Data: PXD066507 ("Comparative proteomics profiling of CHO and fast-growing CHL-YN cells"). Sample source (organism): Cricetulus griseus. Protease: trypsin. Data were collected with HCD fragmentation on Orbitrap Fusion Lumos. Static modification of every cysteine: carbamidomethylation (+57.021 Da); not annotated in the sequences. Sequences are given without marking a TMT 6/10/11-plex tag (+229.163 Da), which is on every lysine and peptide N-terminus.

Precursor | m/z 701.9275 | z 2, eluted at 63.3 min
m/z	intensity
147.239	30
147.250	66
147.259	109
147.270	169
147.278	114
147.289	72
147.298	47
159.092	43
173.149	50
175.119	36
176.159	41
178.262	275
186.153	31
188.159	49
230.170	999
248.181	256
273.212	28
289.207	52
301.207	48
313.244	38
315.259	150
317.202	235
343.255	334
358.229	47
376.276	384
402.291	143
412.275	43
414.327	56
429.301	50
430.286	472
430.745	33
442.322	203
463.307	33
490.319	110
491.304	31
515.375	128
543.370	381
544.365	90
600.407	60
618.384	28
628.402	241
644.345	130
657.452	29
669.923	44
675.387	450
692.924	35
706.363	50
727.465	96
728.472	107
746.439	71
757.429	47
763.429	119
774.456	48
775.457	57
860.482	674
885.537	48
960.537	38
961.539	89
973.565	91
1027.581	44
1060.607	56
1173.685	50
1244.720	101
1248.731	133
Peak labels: 230.170 -> tag ion, 860.482 -> y5, 430.286 -> b2, 376.276 -> y1, 543.370 -> b3, 317.202 -> b1, 402.291 -> a2, 515.375 -> a3, 763.429 -> y4, 490.319 -> y2, 973.565 -> y6, 289.207 -> a1, 1027.581 -> b7, 159.092 -> immonium W, 412.275 -> b2-H2O, 692.924 -> precursor-H2O²⁺, 430.745 -> y5²⁺
Shortlist:
- SLLPSWNK, 99%
Molecular formula: C60[13C]8H109N13[15N]2O16; Explained intensity: 47%; Bond coverage: 6 of 7; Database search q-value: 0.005; Precursor neutral mass: 1401.840 Da; Stretches of unproven order: S5-W6
Probable co-eluting peptide: LVWVPSDK, 2+, precursor 701.43. Ions: 442.322 -> b2, 491.304 -> y2, 628.402 -> b3, 675.387 -> y4, 727.465 -> b4, 774.456 -> y5, 960.537 -> y6